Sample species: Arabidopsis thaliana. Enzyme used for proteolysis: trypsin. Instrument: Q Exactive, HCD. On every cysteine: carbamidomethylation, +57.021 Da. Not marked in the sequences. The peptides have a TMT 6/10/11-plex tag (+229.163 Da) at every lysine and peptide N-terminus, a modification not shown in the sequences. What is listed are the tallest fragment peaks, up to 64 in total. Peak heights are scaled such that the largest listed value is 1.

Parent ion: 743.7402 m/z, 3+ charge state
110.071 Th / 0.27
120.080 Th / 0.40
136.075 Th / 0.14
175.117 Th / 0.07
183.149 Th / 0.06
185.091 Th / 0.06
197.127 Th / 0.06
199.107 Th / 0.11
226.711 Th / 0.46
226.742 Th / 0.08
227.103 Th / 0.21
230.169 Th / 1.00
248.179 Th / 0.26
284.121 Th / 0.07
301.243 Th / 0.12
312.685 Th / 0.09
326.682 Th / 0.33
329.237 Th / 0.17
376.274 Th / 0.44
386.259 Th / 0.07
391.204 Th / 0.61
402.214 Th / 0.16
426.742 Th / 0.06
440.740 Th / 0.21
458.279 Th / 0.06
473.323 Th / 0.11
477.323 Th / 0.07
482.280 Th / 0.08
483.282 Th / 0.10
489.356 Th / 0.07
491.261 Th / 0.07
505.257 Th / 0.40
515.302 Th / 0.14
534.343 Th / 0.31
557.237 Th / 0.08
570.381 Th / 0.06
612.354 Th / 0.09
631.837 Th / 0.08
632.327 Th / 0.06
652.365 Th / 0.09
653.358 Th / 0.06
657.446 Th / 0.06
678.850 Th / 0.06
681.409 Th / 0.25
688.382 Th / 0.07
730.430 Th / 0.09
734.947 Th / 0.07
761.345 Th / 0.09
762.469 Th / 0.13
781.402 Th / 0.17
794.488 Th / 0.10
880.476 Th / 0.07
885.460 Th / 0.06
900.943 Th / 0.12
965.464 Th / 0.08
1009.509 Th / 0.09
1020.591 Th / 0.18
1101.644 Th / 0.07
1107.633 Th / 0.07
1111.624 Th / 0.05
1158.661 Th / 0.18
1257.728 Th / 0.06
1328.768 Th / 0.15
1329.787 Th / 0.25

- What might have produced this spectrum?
  GDLHEVELSPELFGTK
Match probability: 99%

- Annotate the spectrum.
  [(376.274, "y1 +K"), (477.323, "y2 +T"), (534.343, "y3 +G"), (681.409, "y4 +F"), (794.488, "y5 +L"), (1020.591, "y7 +PE"), (1107.633, "y8 +S"), (402.214, "b2 +GD"), (515.302, "b3 +L"), (652.365, "b4 +H"), (326.682, "b4++"), (781.402, "b5 +E"), (391.204, "b5++"), (880.476, "b6 +V"), (440.740, "b6++"), (1009.509, "b7 +E"), (505.257, "b7++"), (185.091, "internal SP"), (199.107, "internal PE-CO"), (227.103, "internal PE"), (110.071, "immonium H"), (120.080, "immonium F"), (230.169, "tag ion"), (653.358, "b4 isotope")]
Further peaks fit a co-eluting peptide: VGPEICLLK [z=2] - b2 386.259, y2 489.356, b4 612.354, y4 762.469, b6 885.460, y7 1101.644, b8 1111.624, y8 1158.661